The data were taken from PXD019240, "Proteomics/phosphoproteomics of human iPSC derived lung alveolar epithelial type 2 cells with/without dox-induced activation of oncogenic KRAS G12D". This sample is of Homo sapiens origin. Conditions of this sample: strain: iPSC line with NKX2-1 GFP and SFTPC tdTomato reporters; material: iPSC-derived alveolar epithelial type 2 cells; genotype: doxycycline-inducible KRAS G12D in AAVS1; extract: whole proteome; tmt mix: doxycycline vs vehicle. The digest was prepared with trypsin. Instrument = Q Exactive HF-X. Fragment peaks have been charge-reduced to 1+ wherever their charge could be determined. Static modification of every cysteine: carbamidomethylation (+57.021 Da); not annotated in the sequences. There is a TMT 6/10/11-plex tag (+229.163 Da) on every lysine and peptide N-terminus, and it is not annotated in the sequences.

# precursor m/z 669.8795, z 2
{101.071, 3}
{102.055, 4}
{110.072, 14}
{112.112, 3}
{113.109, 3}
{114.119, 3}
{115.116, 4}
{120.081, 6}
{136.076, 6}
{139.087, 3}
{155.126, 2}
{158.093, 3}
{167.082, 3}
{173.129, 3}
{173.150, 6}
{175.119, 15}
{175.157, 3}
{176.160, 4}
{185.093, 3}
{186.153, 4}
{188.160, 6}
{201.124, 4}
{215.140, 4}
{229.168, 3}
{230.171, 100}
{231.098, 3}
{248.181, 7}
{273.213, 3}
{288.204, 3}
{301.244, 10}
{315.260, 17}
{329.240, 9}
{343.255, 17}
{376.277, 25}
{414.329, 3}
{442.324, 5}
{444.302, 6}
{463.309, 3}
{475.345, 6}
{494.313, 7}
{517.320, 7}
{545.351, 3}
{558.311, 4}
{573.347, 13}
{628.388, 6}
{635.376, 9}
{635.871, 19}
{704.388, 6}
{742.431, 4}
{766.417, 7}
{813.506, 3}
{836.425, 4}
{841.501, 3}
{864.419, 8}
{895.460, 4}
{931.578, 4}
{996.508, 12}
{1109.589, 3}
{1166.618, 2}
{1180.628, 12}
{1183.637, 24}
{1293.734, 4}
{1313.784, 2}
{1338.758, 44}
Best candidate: ITEMCVK
How sure: high, 99%
PTMs: only the fixed ones; Calculated mass: 1337.7453 Da; Backbone bonds with an ion: 6 of 6; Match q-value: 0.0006; Organism: Homo sapiens; Measured neutral mass: 1337.744 Da; Order taken from the database: none
Ions assigned: cleaved tag at 230.171 | prec at 1338.758 | y1 at 376.277 | a1 at 315.260 | b1 at 343.255 | b3 at 573.347 | y6 at 996.508 | y3 at 635.376 | b5 at 864.419 | y4 at 766.417 | y2 at 475.345 | b2 at 444.302 | b4 at 704.388 | Imm-E at 102.055 | a5 at 836.425 | y5 at 895.460 | a3 at 545.351